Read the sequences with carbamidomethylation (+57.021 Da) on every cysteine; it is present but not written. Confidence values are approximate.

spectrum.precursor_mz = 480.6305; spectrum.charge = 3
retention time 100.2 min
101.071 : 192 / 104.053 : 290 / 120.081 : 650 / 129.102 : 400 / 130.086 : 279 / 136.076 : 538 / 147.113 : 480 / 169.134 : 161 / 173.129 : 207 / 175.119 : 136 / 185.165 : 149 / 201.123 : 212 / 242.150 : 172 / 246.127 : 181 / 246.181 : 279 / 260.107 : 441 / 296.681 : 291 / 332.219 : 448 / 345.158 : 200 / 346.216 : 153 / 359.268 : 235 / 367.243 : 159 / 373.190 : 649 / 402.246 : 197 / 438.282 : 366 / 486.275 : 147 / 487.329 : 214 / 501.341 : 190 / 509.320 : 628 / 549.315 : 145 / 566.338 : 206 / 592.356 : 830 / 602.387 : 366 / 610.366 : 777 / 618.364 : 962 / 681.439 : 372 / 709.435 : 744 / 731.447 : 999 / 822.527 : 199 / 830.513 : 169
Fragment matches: y1 at 147.113, y2 at 246.181, y3 at 359.268, y4 at 487.329, y5 at 618.364, y6 at 731.447, y7 at 830.513, b3 at 367.243, b4 at 438.282, b5 at 509.320, b6 at 610.366, b7 at 709.435, b8 at 822.527, y1-H2O at 129.102, y1-NH3 at 130.086, b3-H2O²⁺ at 175.119, b6-H2O at 592.356, b6-H2O²⁺ at 296.681, b7-H2O²⁺ at 346.216, a7 at 681.439, TV-CO internal at 173.129, TV internal at 201.123, QI internal at 242.150, MQ internal at 260.107, LMQ internal at 373.190, LMQI internal at 486.275, immonium Q at 101.071, immonium M at 104.053
ID: RPLAATVLMQIVK (secure)
Chemical formula: C65H118N18O16S; Precursor error: +0.2 ppm; Bond coverage: 10 of 12; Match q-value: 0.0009; Protein match: Uncharacterized protein (NEMVEDRAFT_v1g244012, A7SAP7); Observed mass: 1438.870 Da; Termini: one end was not made by the enzyme; Residues whose order the peaks leave open: R1-L3

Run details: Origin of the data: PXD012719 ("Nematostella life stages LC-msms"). Sampled organism(s): Nematostella vectensis. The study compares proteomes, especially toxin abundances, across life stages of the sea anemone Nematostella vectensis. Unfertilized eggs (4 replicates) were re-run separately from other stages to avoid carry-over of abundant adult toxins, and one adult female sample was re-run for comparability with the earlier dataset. Cleavage enzyme: trypsin. The spectra come from Q Exactive, and fragmentation was by HCD.